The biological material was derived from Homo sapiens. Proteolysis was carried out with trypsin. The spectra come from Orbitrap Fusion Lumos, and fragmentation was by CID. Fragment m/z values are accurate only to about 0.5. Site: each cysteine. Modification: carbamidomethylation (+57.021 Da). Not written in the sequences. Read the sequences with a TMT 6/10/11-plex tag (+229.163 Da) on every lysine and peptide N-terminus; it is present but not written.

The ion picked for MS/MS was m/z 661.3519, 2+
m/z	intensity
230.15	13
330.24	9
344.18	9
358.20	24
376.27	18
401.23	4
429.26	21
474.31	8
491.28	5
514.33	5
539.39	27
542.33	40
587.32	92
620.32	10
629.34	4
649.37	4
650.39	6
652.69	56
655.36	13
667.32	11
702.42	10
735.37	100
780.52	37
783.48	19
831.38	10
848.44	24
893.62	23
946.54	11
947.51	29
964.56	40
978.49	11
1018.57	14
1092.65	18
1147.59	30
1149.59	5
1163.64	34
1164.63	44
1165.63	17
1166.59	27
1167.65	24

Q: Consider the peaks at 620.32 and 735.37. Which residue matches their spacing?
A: A gap of 115.05 fits aspartate (D), residue mass 115.03.

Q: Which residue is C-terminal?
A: R, arginine.

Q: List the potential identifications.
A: NFEDIVAER (confidence 99%)

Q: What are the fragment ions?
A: [(344.18, "b(1)+"), (358.20, "y(3)-NH3+"), (474.31, "y(4)+ or b(2)-NH3+"), (491.28, "b(2)+"), (587.32, "y(5)+"), (620.32, "b(3)+"), (652.69, "parent-H2O++"), (702.42, "y(6)+"), (735.37, "b(4)+"), (831.38, "y(7)+"), (848.44, "b(5)+"), (947.51, "b(6)+"), (978.49, "y(8)+"), (1018.57, "b(7)+"), (1147.59, "b(8)+")]